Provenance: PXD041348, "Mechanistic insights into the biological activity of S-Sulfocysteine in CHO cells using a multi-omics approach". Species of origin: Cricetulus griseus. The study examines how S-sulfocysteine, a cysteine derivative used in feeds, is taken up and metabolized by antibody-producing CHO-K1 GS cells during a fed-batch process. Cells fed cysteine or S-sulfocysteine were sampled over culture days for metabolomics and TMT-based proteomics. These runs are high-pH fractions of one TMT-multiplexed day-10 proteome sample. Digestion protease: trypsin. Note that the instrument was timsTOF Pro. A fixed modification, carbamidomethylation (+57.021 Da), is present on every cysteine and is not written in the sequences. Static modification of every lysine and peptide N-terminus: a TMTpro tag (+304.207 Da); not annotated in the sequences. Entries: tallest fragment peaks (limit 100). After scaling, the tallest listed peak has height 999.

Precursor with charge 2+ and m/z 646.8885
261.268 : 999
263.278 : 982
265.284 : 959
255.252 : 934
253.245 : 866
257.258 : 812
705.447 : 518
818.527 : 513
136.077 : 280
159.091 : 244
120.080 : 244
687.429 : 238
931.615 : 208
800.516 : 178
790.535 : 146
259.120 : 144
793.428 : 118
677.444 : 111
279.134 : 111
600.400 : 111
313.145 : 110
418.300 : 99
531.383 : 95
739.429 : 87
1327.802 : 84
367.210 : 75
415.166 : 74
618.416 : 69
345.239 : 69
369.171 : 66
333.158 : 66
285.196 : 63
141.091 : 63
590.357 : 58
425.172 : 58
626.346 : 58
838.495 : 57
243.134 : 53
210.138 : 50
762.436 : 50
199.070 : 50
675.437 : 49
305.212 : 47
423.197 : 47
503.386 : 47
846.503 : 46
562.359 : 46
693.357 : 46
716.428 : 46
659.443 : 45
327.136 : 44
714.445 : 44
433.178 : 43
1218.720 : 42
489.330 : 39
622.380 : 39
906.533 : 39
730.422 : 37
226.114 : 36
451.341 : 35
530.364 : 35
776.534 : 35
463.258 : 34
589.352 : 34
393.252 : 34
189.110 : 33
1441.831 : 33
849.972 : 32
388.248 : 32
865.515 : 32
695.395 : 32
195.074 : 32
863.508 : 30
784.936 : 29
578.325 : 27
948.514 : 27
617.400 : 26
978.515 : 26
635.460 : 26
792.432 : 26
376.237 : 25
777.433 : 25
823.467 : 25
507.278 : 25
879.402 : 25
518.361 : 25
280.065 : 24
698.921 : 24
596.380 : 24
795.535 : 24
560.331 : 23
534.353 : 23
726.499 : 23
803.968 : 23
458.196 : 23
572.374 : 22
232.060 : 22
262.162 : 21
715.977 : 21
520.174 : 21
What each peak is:
418.300  b1
531.383  b2
618.416  b3
705.447  b4
818.527  b5
931.615  b6
600.400  b3-H2O
800.516  b5-H2O
503.386  a2
790.535  a5
305.212  intact tag
Ranked matches:
1. LISSLLQTN (95%)
Mods: only the fixed ones; Elemental formula: C51[13C]7H102N12[15N]2O18; Theoretical neutral mass: 1291.7672 Da; Precursor error: -3.7 ppm; Bond coverage: 6 of 8; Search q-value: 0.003; Measured neutral mass: 1291.762 Da; Cleavage: one end was not made by the enzyme; Stretches of unproven order: Q7-N9